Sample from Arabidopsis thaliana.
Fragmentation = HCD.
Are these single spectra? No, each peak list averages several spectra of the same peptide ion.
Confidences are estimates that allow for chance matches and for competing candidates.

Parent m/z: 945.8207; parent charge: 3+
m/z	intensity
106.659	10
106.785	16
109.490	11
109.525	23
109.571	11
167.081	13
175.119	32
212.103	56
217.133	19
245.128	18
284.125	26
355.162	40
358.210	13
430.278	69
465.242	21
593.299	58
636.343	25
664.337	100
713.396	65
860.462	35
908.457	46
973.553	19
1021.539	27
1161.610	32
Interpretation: [+304.2054]-C[+57.0215]QAPFLLDDPNVGMLFPADAIAR
P(correct): 0.50
Next best: [+304.2054]-C[+57.0215]QAPFLLDDPNVGMIFPADAIAR (0.50)
The I/L forms fit the peaks equally well.
Identified fragments, assuming the first:
175.119,y1
212.103,internal PN
217.133,internal PF-CO
245.128,internal PF
284.125,internal PAD
355.162,internal PADA
358.210,internal PFL
430.278,y4
465.242,b1
593.299,b2
636.343,a3
664.337,b3
713.396,y7
860.462,y8
908.457,b5
973.553,y9
1021.539,b6
1161.610,y11